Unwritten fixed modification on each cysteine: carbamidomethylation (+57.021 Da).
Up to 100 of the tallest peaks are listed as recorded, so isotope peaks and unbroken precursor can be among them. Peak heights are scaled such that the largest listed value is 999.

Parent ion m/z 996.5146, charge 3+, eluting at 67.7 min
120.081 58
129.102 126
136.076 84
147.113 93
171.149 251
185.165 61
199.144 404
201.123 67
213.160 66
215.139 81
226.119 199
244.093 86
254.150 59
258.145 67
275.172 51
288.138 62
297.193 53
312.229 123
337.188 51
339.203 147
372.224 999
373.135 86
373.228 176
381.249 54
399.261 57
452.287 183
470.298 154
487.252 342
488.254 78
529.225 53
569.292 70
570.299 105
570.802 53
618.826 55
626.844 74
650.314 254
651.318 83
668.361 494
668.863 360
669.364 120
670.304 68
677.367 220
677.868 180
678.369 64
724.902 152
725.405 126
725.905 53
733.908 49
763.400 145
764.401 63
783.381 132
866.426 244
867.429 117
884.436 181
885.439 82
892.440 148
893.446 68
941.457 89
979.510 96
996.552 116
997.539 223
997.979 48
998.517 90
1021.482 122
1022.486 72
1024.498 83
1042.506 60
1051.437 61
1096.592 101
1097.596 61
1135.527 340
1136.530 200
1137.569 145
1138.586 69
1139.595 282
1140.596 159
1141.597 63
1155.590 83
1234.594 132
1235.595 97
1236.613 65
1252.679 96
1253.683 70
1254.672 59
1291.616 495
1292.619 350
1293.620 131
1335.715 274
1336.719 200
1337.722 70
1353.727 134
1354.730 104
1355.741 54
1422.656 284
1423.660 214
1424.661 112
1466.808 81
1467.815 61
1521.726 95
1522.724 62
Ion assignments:
| m/z | ion |
|---|---|
| 372.224 | y3+ |
| 1291.616 | y11+ |
| 668.361 | b13-H2O++ |
| 199.144 | b2+ |
| 668.863 | b13-H2O++ iso1 |
| 1292.619 | y11+ iso1 |
| 487.252 | y4+ |
| 1135.527 | y9+ |
| 1422.656 | y12+ |
| 1139.595 | b11+ |
| 1335.715 | b13-H2O+ |
| 650.314 | y5+ |
| 171.149 | a2+ |
| 677.367 | b13++ |
| 1423.660 | y12+ iso1 |
| 1336.719 | b13-H2O+ iso1 |
| 1136.530 | y9+ iso1 |
| 226.119 | int(PQ) |
| 452.287 | b5-H2O+ |
| 677.868 | b13++ iso1 |
| 373.228 | y3+ iso1 |
| 1140.596 | b11+ iso1 |
| 470.298 | b5+ |
| 724.902 | b14-H2O++ |
| 892.440 | y7+ |
| 763.400 | y6+ |
| 1353.727 | b13+ |
| 1234.594 | y10+ |
| 1293.620 | y11+ iso2 |
| 129.102 | y1-H2O+ |
| 725.405 | b14-H2O++ iso1 |
| 312.229 | b3+ |
| 1021.482 | y8+ |
| 669.364 | b13-H2O++ iso2 |
| 1424.661 | y12+ iso2 |
| 570.299 | b11++ |
| 1354.730 | b13+ iso1 |
| 1235.595 | y10+ iso1 |
| 1252.679 | b12+ |
| 1521.726 | y13+ |
| 147.113 | y1+ |
| 244.093 | int(NE) |
| 373.135 | int(NEE) |
| 136.076 | imm. Y |
| 651.318 | y5+ iso1 |
| 215.139 | int(IT) |
| 1466.808 | b14+ |
| 488.254 | y4+ iso1 |
| 626.844 | b12++ |
| 1022.486 | y8+ iso1 |
| 1253.683 | b12+ iso1 |
| 1337.722 | b13-H2O+ iso2 |
| 670.304 | int(PAKEED) |
| 893.446 | y7+ iso1 |
| 258.145 | y2-NH3+ |
| 201.123 | int(IS) |
| 213.160 | int(VI) |
| 678.369 | b13++ iso2 |
| 1141.597 | b11+ iso2 |
| 764.401 | y6+ iso1 |
| 288.138 | int(VMG) |
| 1522.724 | y13+ iso1 |
| 1467.815 | b14+ iso1 |
| 185.165 | int(VI-CO) |
| 399.261 | b4+ |
| 381.249 | b4-H2O+ |
| 1355.741 | b13+ iso2 |
| 297.193 | int(PAK) |
| 725.905 | b14-H2O++ iso2 |
| 570.802 | b11++ iso1 |
| 275.172 | y2+ |
| 733.908 | b14++ |
Top hit: VVISAPAKEEDITLVMGVNEEIYDPQK, probability 99%
Error: +0.4 ppm
Intensity explained: 81%
Bonds covered: 20 of 26
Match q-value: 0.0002
Neutral mass: 2986.522 Da
Order not fixed by the main ion series: P6-D11

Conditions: Digestion of the proteins employed trypsin. Acquired on Orbitrap Exploris 480 with HCD.